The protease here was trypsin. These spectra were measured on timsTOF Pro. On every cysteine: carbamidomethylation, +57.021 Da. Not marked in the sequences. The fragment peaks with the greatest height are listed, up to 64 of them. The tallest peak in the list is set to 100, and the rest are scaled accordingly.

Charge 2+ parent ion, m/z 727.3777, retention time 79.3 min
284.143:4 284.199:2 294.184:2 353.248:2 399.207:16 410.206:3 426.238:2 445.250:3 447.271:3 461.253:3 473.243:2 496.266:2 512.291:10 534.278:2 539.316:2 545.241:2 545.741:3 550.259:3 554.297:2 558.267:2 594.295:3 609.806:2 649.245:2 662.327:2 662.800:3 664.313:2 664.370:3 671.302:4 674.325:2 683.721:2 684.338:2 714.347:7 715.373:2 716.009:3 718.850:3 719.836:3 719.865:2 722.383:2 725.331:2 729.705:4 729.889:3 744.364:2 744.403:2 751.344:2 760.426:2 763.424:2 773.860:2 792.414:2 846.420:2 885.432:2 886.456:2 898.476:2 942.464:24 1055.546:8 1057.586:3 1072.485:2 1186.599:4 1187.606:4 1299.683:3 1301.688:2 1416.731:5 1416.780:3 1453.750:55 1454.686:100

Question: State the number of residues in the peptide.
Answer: 13 residues long.

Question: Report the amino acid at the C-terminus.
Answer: Lysine, i.e. K.

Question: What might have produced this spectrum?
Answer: PGLMIGYNLNSFK
Reliability: confident

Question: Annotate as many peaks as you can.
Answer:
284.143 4 ?
284.199 2 ?
294.184 2 y2
353.248 2 ?
399.207 16 b4
410.206 3 ?
426.238 2 ?
445.250 3 ?
447.271 3 ?
461.253 3 ?
473.243 2 ?
496.266 2 ?
512.291 10 b5
534.278 2 ?
539.316 2 ?
545.241 2 ?
545.741 3 ?
550.259 3 ?
554.297 2 ?
558.267 2 ?
594.295 3 ?
609.806 2 ?
649.245 2 ?
662.327 2 ?
662.800 3 ?
664.313 2 ?
664.370 3 ?
671.302 4 ?
674.325 2 ?
683.721 2 ?
684.338 2 ?
714.347 7 ?
715.373 2 ?
716.009 3 ?
718.850 3 ?
719.836 3 ?
719.865 2 ?
722.383 2 y6
725.331 2 ?
729.705 4 ?
729.889 3 ?
744.364 2 ?
744.403 2 ?
751.344 2 ?
760.426 2 ?
763.424 2 ?
773.860 2 ?
792.414 2 ?
846.420 2 b8
885.432 2 y7
886.456 2 ?
898.476 2 ?
942.464 24 y8
1055.546 8 y9
1057.586 3 ?
1072.485 2 ?
1186.599 4 y10
1187.606 4 y10 iso1
1299.683 3 y11
1301.688 2 ?
1416.731 5 ?
1416.780 3 ?
1453.750 55 p
1454.686 100 ?

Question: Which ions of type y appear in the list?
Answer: y2, y6, y7, y8, y9, y10 and y11.

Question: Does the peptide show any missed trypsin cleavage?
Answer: No, none.

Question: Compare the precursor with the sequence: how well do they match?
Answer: The computed m/z is 727.3790; the error is therefore -1.8 ppm.

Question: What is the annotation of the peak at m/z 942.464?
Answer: Ion: y8. m/z: 942.464. Corresponds to the last 8 residues (GYNLNSFK), charge 1+.